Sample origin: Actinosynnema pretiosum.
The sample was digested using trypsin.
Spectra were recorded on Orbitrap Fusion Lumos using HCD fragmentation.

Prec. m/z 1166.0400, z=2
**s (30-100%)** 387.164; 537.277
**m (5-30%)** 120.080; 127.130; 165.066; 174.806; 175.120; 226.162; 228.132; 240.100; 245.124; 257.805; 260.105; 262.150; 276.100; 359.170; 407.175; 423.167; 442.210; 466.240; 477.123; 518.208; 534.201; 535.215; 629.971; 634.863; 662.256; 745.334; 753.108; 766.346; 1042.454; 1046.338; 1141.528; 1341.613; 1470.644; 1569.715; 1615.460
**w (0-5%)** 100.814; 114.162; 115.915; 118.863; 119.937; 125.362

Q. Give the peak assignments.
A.
F immonium: 120.080
y1: 175.120
QV internal: 228.132
b2-NH3: 240.100
y2-NH3: 245.124
MQ internal: 260.105
y2: 262.150
b3-NH3: 387.164
QFM internal: 407.175
y4: 466.240
b4-NH3: 518.208
y5: 537.277
b6-NH3: 745.334
y8: 766.346
y10: 1042.454
y11: 1141.528
y13: 1341.613
y14: 1470.644
y15: 1569.715

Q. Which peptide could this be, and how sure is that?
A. QQFMQVVEAEVFEGGDAGFSR
ID confidence: 99%

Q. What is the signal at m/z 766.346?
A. The m/z 766.346 peak is y8, meaning the last 8 residues (GGDAGFSR), charge 1+.